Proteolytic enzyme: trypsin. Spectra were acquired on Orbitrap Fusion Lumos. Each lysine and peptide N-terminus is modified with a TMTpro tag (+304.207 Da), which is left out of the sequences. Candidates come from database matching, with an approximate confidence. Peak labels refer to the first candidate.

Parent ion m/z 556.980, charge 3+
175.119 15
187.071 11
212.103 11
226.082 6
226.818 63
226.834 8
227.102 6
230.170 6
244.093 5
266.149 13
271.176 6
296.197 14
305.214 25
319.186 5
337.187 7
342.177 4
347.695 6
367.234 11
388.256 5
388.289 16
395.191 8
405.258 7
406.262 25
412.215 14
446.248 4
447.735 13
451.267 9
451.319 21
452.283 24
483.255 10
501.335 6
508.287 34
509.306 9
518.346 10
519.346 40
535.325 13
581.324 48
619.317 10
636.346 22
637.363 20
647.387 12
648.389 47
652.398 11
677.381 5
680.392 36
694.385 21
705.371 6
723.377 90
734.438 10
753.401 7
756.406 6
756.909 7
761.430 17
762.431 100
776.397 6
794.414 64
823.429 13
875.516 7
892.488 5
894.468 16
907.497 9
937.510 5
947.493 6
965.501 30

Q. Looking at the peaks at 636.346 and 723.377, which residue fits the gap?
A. gap=87.031; residue=serine (S); residue mass=87.032

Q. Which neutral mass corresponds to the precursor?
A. By the relation M = (m/z − 1.00728) × 3, M is 1667.918 Da.

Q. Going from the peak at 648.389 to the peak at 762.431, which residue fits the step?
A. Taking the difference yields 114.042, in agreement with asparagine (N), residue mass 114.043.

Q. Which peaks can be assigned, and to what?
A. 175.119 y1, 451.267 y3, 508.287 y4, 636.346 y5, 723.377 y6, 794.414 y7, 907.497 y8, 406.262 b1, 519.346 b2, 648.389 b3, 762.431 b4, 875.516 b5, 271.176 y2-NH3, 619.317 y5-NH3, 705.371 y6-H2O, 776.397 y7-H2O, 501.335 b2-H2O, 734.438 a4, 226.082 internal EN-H2O, 244.093 internal EN, 305.214 whole tag

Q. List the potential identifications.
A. TLENLASQGYIR
Chance of being right: 99%

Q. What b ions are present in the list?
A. b1, b2, b3, b4 and b5.

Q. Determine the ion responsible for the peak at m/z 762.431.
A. The ion b4 accounts for m/z 762.431: the first 4 residues (TLEN), charge 1+.